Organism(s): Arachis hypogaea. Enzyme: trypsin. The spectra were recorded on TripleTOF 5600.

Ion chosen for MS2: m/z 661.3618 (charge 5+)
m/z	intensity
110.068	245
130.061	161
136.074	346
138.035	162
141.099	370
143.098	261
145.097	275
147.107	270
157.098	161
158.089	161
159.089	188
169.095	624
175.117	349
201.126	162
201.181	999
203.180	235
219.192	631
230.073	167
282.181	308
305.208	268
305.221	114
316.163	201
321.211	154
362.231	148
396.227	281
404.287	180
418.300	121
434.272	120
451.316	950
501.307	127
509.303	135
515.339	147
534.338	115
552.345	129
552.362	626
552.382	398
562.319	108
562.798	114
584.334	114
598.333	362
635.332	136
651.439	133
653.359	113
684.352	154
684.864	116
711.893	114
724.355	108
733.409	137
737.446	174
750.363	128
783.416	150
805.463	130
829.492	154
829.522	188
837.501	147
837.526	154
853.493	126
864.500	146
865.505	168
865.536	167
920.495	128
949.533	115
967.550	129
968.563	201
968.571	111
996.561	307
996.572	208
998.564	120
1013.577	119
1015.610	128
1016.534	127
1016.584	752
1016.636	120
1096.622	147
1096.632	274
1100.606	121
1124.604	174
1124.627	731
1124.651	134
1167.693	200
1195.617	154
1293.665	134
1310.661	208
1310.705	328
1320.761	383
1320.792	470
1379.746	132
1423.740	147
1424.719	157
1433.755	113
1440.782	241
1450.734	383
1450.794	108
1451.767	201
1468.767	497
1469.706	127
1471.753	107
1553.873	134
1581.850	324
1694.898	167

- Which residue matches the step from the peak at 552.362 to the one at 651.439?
  Observed 99.077, residue mass 99.068, matched to valine (V).

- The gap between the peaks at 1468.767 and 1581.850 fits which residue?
  Subtraction gives 113.083, which matches the residue mass of leucine or isoleucine (L/I) (113.084).

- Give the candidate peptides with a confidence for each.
  1. (+304.21)-RLYQMQAN(+0.98)GTLLFPAINVNDSVTK(+304.21): 0.98

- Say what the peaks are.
  451.32 is y1; 552.36 is y2; 651.44 is y3; 853.49 is y5; 967.55 is y6; 968.56 is y15 2+; 865.51 is b4; 996.56 is b5; 1124.63 is b6; 598.33 is b7 2+; 1310.66 is b8; 684.35 is b9 2+; 1468.77 is b10; 1581.85 is b11; 1694.90 is b12; 949.53 is y6-H2O; 1293.67 is b8-NH3; 1450.73 is b10-H2O; 837.53 is a4; 1096.62 is a6; 282.18 is int. PAI; 396.23 is int. PAIN; 136.07 is imm Y

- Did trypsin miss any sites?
  missed=1; after R1.